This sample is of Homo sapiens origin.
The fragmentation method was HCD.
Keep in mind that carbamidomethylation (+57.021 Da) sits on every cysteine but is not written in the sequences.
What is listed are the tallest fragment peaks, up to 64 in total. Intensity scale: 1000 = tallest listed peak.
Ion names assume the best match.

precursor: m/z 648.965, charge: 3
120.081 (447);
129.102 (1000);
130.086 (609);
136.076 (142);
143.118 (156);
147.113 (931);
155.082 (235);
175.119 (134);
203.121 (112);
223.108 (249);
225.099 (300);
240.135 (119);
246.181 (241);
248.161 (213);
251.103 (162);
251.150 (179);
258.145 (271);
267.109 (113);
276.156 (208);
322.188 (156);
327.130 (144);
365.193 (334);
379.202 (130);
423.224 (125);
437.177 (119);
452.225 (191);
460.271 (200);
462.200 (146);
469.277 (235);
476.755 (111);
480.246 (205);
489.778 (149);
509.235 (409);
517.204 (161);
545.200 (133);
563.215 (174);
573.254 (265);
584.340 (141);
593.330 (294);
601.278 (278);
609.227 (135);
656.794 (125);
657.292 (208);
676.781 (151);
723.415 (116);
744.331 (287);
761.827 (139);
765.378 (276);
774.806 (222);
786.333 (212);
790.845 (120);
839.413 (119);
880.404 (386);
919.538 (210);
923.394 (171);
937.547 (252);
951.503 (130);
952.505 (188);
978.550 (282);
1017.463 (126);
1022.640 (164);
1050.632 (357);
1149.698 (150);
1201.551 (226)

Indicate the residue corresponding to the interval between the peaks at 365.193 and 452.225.
They sit 87.032 apart, and that matches serine (S) (residue mass 87.032).

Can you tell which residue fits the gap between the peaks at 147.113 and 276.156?
The interval measures 129.043 and matches glutamate (E), residue mass 129.043.

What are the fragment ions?
147.11 is y1 | 276.16 is y2 | 423.22 is y3 | 480.25 is y4 | 593.33 is y5 | 765.38 is y7 | 880.40 is y8 | 1017.46 is y9 | 509.24 is y9(2+) | 1201.55 is y11 | 601.28 is y11(2+) | 790.85 is y14(2+) | 573.25 is y15(3+) | 365.19 is b3 | 452.23 is b4 | 744.33 is b6 | 676.78 is b12(2+) | 761.83 is b14(2+) | 129.10 is y1-H2O | 130.09 is y1-NH3 | 258.15 is y2-H2O | 656.79 is y12-H2O(2+) | 657.29 is y12-NH3(2+) | 223.11 is SY-CO internal | 225.10 is HS internal | 251.10 is SY internal | 251.15 is LH internal | 437.18 is PSHD internal | 517.20 is HSYE internal | 609.23 is PSHDGD internal | 120.08 is imm. F | 136.08 is imm. Y

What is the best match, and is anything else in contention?
[+43.0058]-ALHSYEPSHDGDLGFEK - near certain, 99%